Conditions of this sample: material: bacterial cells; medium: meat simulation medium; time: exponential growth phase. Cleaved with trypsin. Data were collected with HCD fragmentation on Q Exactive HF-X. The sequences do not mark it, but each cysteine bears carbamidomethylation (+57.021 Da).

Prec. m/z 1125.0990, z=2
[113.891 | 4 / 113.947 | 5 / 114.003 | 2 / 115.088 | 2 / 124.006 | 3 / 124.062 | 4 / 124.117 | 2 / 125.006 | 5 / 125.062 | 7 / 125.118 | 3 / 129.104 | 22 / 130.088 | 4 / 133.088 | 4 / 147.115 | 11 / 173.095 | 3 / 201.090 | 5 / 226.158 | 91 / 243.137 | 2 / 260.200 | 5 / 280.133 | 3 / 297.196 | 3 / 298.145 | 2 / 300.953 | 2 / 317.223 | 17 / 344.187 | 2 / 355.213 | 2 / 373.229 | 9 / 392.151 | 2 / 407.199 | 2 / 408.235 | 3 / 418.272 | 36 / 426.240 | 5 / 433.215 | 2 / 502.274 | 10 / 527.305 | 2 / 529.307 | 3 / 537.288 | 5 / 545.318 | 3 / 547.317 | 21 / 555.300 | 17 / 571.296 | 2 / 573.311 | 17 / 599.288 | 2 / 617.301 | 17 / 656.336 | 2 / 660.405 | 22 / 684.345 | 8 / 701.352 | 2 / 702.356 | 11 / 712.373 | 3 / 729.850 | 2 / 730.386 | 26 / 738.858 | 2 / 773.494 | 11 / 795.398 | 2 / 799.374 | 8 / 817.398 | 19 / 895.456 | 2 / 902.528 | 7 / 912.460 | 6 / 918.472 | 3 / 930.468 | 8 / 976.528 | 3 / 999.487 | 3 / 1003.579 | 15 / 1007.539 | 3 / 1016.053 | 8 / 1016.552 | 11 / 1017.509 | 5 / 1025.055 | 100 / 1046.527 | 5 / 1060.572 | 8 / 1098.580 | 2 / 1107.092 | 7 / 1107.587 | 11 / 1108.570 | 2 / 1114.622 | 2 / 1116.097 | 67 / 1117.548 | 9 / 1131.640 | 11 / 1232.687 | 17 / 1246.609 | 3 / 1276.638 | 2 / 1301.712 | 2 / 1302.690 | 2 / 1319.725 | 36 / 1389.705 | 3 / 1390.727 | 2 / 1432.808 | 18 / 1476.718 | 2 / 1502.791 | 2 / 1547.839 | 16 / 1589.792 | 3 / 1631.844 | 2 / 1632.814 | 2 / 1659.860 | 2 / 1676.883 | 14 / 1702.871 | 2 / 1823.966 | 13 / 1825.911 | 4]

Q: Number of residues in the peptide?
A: Its length is 20 residues.

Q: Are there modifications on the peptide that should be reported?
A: No, none.

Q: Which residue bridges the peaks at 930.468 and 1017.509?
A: Here the gap is 87.041, a match for serine (S) with its residue mass of 87.032.

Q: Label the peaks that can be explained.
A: 147.115 -> y1 +K; 260.200 -> y2 +I; 317.223 -> y3 +G; 418.272 -> y4 +T; 547.317 -> y5 +E; 660.405 -> y6 +L; 773.494 -> y7 +I; 902.528 -> y8 +E; 1003.579 -> y9 +T; 1131.640 -> y10 +Q; 1232.687 -> y11 +T; 1319.725 -> y12 +S; 1432.808 -> y13 +L; 1547.839 -> y14 +D; 1676.883 -> y15 +E; 1823.966 -> y16 +F; 976.528 -> y17++ +K; 1025.055 -> y18++ +P; 1060.572 -> y19++ +A; 201.090 -> b2 +EA; 298.145 -> b3 +P; 426.240 -> b4 +K; 573.311 -> b5 +F; 702.356 -> b6 +E; 930.468 -> b8 +DL; 1017.509 -> b9 +S; 1246.609 -> b11 +TQ; 1476.718 -> b13 +TE; 738.858 -> b13++; 1589.792 -> b14 +I; 795.398 -> b14++; 1702.871 -> b15 +L; 129.104 -> y1-H2O; 130.088 -> y1-NH3; 529.307 -> y5-H2O; 1114.622 -> y10-NH3; 1301.712 -> y12-H2O; 1302.690 -> y12-NH3; 1659.860 -> y15-NH3; 1016.053 -> y18-H2O++; 280.133 -> b3-H2O; 555.300 -> b5-H2O; 684.345 -> b6-H2O; 799.374 -> b7-H2O; 912.460 -> b8-H2O; 999.487 -> b9-H2O; 729.850 -> b13-H2O++; 173.095 -> a2; 545.318 -> a5; 1116.097 -> prec-H2O++; 226.158 -> internal-PK; 243.137 -> internal-EI; 297.196 -> internal-APK; 344.187 -> internal-TEI; 373.229 -> internal-PKF; 392.151 -> internal-FED; 502.274 -> internal-PKFE; 617.301 -> internal-PKFED; 730.386 -> internal-PKFEDL; 1016.552 -> y18-H2O++ iso1

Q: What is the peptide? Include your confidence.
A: EAPKFEDLSTQTEILETGIK
Estimated confidence: almost certain, 99%

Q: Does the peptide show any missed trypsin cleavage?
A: The count is 1, after K4.

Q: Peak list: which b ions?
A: b2, b3, b4, b5, b6, b8, b9, b11, b13, b14 and b15.

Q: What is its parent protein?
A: ATP synthase subunit beta (atpD, A0A2X0QPK8, Brochothrix thermosphacta), residues 124 to 143.